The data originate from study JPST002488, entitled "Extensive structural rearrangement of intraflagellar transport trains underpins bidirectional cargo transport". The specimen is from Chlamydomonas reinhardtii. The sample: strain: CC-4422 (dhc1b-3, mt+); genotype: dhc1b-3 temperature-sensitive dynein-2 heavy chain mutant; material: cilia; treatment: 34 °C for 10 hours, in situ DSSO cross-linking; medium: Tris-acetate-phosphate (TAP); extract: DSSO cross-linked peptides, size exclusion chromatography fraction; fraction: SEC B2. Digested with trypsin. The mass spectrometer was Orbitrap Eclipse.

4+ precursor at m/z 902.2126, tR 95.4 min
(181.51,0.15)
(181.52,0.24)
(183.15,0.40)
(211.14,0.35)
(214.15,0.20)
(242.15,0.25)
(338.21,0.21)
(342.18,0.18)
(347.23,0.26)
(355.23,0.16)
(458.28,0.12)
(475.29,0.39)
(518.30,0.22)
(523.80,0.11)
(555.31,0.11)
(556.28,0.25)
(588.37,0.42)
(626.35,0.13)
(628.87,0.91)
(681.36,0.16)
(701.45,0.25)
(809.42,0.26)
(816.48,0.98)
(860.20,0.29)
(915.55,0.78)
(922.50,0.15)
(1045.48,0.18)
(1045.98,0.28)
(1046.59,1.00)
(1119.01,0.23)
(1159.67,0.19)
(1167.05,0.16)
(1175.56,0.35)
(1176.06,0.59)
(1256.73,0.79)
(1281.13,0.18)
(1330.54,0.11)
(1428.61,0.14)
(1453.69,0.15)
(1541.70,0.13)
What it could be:
- QILAEADENDDDVIQYKEFLPIMVDILQSIK (prob. 0.99)
Modified residues: none
Molecular formula: C161H257N37O54S
Precursor mass error: -0.3 ppm
Share of listed intensity explained: 86%
Backbone bonds with an ion: 17 of 30
Neutral mass: 3604.821 Da
Fragment ions: int(LP-CO) at 183.15; int(LP) at 211.14; a2 at 214.15; b2 at 242.15; b3-NH3 at 338.21; int(PIM) at 342.18; y3 at 347.23; b3 at 355.23; y8(2+) at 458.28; y4 at 475.29; int(KEFL) at 518.30; y9(2+) at 523.80; b5 at 555.31; int(PIMVD) at 556.28; y5 at 588.37; b6 at 626.35; y11(2+) at 628.87; y6 at 701.45; y7 at 816.48; y8 at 915.55; b18(2+) at 1045.48; b18(2+) 13C at 1045.98; y9 at 1046.59; b19(2+) at 1119.01; y10 at 1159.67; b20-NH3(2+) at 1167.05; b20(2+) at 1175.56; b20(2+) 13C at 1176.06; y11 at 1256.73; b13 at 1428.61; b14 at 1541.70